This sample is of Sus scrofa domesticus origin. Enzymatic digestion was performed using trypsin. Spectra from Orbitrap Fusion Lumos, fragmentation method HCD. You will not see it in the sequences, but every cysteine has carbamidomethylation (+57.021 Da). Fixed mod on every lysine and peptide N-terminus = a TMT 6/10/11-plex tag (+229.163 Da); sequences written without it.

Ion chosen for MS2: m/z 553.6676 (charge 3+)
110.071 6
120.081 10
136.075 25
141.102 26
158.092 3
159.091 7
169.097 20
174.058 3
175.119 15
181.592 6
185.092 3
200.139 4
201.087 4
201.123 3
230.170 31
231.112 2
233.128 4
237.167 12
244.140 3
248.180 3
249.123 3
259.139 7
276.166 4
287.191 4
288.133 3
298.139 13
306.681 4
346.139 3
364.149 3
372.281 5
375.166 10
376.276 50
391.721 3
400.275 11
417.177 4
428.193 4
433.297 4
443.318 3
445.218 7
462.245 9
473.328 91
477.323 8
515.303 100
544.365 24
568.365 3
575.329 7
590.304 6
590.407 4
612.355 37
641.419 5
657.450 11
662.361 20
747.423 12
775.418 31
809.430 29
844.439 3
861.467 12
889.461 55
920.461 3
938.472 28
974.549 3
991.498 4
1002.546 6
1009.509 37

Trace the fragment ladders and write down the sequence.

The neutral mass is 1657.981 Da for the 3+ precursor at m/z 553.6676.

Take water plus a proton (19.018) as the start and read the y series from the C-terminus:
y1 376.276: +357.258 = K(+229.16)
y2 473.328: +97.052 = P
y3 544.365: +71.037 = A
y4 657.450: +113.085 = L/I
From the last y ion up to MH+: 1001.54 = a gap (residues unknown)

b ladder, read from the N-terminal end, beginning with a proton (1.007):
b1 287.191: +286.184 = G with the terminal +229.16
b2 400.275: +113.084 = L/I
b3 515.303: +115.028 = D
b4 612.355: +97.052 = P
b5 775.418: +163.063 = Y
b6 889.461: +114.043 = N
b7 1002.546: +113.085 = L/I

Record: peptide GLDPYNILAPK, matched; mass 1657.981 Da, calculated. The steps do not tell L from I, so the letters chosen there are not shown by the ladders.

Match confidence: 0.99
Labelled peaks: 376.276 [y(1)] | 473.328 [y(2)] | 237.167 [y(2)(2+)] | 544.365 [y(3)] | 657.450 [y(4)] | 287.191 [b(1)] | 400.275 [b(2)] | 515.303 [b(3)] | 612.355 [b(4)] | 775.418 [b(5)] | 889.461 [b(6)] | 1002.546 [b(7)] | 372.281 [a(2)] | 747.423 [a(5)] | 861.467 [a(6)] | 974.549 [a(7)] | 141.102 [internal AP-CO] | 169.097 [internal AP] | 375.166 [internal PYN] | 136.075 [immonium Y] | 230.170 [tag ion]